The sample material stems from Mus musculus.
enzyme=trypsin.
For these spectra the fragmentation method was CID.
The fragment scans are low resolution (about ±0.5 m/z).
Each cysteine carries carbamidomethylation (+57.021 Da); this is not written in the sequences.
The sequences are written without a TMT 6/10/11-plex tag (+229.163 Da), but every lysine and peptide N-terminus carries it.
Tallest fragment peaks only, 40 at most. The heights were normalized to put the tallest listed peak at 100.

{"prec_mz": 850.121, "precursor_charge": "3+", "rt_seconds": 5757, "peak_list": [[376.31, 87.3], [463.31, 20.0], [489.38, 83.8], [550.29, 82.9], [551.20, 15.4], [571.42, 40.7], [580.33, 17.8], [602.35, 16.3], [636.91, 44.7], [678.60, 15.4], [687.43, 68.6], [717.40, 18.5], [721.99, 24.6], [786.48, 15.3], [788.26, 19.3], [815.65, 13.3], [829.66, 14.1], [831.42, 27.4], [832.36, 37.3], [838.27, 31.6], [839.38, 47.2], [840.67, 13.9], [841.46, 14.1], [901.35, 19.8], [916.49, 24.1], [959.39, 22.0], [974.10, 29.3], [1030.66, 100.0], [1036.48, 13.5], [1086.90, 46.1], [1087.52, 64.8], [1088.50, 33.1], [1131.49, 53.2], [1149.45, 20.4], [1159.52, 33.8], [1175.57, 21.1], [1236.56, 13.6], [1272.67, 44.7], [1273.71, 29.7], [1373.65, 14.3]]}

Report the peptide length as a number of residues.
The peptide is 19 residues long.

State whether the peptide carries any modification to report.
Modifications to report: none.

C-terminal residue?
The residue is lysine (K).

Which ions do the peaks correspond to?
1030.66: b(17)++, 376.31: y(1), 489.38: y(2), 687.43: b(11)++, 1087.52: b(18)++, 636.91: b(10)++, 1272.67: b(10), 571.42: b(9)-H2O++, 1159.52: b(9), 1273.71: b(10) M+1, 974.10: b(16)++, 831.42: y(5), 721.99: b(12)-H2O++ or y(11)-H2O++, 916.49: b(15)++, 959.39: y(6), 1175.57: y(8), 717.40: y(4), 580.33: b(9)++, 602.35: y(3), 786.48: b(13)-H2O++, 1373.65: b(11)

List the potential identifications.
QLGQDESTAITSEQNDILK, 99%

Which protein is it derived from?
Protein PRRC2C (Prrc2c, Q3TLH4), residues 198 to 216.